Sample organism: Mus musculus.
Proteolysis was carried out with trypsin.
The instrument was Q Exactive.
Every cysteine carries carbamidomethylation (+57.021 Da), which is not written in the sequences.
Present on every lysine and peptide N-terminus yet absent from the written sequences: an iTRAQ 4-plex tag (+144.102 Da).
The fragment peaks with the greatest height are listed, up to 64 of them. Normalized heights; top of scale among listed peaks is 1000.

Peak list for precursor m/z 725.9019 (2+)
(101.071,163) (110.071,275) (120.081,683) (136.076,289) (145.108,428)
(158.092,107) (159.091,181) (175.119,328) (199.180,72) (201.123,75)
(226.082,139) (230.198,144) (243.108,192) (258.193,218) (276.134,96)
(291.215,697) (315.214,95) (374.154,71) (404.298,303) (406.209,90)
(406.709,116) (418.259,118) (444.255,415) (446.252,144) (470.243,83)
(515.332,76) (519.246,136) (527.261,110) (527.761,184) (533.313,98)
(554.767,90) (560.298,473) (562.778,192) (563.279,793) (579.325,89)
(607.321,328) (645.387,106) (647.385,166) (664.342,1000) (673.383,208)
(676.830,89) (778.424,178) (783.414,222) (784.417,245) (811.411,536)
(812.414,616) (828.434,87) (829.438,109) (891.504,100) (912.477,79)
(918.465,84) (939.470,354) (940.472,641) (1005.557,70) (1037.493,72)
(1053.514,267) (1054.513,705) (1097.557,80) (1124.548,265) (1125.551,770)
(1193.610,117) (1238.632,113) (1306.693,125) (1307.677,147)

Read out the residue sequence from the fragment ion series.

Precursor: m/z 725.9019; charge: 2+; neutral mass: 1449.789 Da.

The y ladder begins at 19.018 (water plus a proton) and is read from the C-terminus:
y1 291.215: +272.197 = K(+144.10)
y2 404.298: +113.083 = L/I
y4 647.385: +243.087 = a gap that could be D + Q, or E + N, or G + W
y5 778.424: +131.039 = M
y6 891.504: +113.080 = L/I
y7 1005.557: +114.053 = N
y9 1193.610: +188.053 = a gap that could be G + M
Last y ion to whole peptide (MH+): 257.19 = L/I with the terminal +144.10

b ions in order from the N-terminus, measured from a proton (1.007):
b1 258.193: +257.186 = L/I with the terminal +144.10
b2 315.214: +57.021 = G
b3 446.252: +131.038 = M
b4 560.298: +114.046 = N
b5 673.383: +113.085 = L/I
b7 918.465: +245.082 = a gap that could be M + N
Beyond the last b ion, up to the whole peptide (MH+, less water): 514.32 = an open gap

Joining the ladders at b 918.465 and y 647.385: 114.05 = N
Joining the ladders at b 918.465 and y 404.298: 129.04 = E

LGMNLMNELK is the matched peptide, and its calculated mass is 1449.793 Da. The ladders do not distinguish L from I.

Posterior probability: 0.99
Annotation: 145.108 intact tag, 230.198 a1, 258.193 b1, 291.215 y1, 315.214 b2, 404.298 y2, 418.259 a3, 446.252 b3, 515.332 y3-H2O, 560.298 b4, 645.387 a5, 647.385 y4, 673.383 b5, 778.424 y5, 891.504 y6, 918.465 b7, 1005.557 y7, 1193.610 y9